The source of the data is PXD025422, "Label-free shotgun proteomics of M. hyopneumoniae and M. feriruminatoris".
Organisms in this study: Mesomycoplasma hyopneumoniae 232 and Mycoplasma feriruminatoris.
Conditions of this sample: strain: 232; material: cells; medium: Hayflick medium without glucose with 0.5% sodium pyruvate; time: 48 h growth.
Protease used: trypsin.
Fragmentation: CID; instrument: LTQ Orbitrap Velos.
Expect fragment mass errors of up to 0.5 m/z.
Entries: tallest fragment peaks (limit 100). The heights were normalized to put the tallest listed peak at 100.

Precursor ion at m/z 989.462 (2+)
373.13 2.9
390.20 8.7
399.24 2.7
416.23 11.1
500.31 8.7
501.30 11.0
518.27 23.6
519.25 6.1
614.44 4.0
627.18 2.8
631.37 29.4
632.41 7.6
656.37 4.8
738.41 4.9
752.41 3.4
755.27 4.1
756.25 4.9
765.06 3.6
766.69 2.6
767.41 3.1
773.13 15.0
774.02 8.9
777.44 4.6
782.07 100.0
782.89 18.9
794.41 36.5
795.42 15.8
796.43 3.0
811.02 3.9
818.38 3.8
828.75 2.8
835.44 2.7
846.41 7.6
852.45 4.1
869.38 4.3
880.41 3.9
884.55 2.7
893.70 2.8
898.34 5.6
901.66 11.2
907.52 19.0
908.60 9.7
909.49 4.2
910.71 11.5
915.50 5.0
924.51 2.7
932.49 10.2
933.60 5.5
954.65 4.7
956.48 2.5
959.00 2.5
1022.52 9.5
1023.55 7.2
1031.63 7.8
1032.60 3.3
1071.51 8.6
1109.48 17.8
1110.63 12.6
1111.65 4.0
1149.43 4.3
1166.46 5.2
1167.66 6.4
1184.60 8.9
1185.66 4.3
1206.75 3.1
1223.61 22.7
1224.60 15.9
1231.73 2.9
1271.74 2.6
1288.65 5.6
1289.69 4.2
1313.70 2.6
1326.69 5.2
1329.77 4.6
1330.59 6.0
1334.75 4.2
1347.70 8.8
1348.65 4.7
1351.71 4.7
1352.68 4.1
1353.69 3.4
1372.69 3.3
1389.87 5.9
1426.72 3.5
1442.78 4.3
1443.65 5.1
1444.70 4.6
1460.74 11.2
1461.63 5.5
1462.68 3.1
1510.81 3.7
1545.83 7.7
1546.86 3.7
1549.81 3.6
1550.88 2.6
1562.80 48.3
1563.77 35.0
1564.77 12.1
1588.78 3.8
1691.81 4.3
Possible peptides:
1) ASQEPNQNSDLYIQNEK (very strong)
Elemental formula: C82H128N24O33; Theoretical neutral mass: 1976.9076 Da; Cleavages seen: 12 of 16; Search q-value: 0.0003; Source protein: Transcription termination/antitermination protein NusA (nusA, Q5ZZV4); Residues: 571-587; Observed mass: 1976.909 Da; Order taken from the database: A1-S2, P5-N6, N15-K17
Assignments: 390.20 y3, 399.24 b4-NH3, 416.23 b4, 500.31 y4-H2O, 501.30 y4-NH3, 518.27 y4, 519.25 y4 isotope, 631.37 y5, 632.41 y5 isotope, 738.41 b7-NH3, 755.27 b7, 773.13 y13-H2O^2+, 777.44 y6-NH3, 782.07 y13^2+, 794.41 y6, 795.42 y6 isotope, 846.41 y14^2+, 852.45 b8-NH3, 869.38 b8, 901.66 y15-H2O^2+, 907.52 y7, 908.60 y7 isotope, 910.71 y15^2+, 956.48 b9, 1022.52 y8, 1023.55 y8 isotope, 1071.51 b10, 1109.48 y9, 1110.63 y9 isotope, 1166.46 b11-H2O, 1184.60 b11, 1185.66 b11 isotope, 1223.61 y10, 1224.60 y10 isotope, 1330.59 b12-NH3, 1347.70 b12, 1348.65 b12 isotope, 1351.71 y11, 1352.68 y11 isotope, 1443.65 b13-NH3, 1444.70 b13-NH3 isotope, 1460.74 b13, 1461.63 b13 isotope, 1545.83 y13-NH3, 1546.86 y13-NH3 isotope, 1562.80 y13, 1563.77 y13 isotope, 1588.78 b14, 1691.81 y14